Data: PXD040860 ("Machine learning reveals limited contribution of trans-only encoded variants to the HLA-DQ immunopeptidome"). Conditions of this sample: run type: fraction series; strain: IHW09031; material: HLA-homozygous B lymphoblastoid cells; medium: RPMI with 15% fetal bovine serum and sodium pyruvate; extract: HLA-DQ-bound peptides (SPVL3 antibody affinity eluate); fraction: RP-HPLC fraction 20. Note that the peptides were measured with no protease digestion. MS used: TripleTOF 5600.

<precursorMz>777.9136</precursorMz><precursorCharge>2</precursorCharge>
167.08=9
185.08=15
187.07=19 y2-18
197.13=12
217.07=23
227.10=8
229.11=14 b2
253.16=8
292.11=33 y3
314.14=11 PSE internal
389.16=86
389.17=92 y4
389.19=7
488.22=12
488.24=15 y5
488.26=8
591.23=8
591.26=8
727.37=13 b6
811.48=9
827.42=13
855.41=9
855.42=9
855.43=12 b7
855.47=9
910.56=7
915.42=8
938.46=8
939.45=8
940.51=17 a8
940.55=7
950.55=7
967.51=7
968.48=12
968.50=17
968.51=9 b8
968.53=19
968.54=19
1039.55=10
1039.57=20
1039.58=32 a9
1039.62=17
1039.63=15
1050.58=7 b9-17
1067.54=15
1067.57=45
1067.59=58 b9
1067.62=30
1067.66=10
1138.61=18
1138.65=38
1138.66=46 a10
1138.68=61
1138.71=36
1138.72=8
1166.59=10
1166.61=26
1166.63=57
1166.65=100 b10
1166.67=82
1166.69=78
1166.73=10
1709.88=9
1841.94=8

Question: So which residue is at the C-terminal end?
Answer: The residue is glycine (G).

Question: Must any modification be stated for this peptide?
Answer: No, none.

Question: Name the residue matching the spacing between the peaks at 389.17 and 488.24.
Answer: The match is valine (V): gap 99.07, residue mass 99.07.

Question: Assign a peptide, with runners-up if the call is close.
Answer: VELRDNQLVVPSEG
Confidence: 0.99

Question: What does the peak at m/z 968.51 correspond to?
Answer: m/z: 968.51 | Ion: b8 | Description: the first 8 residues (VELRDNQL), charge 1+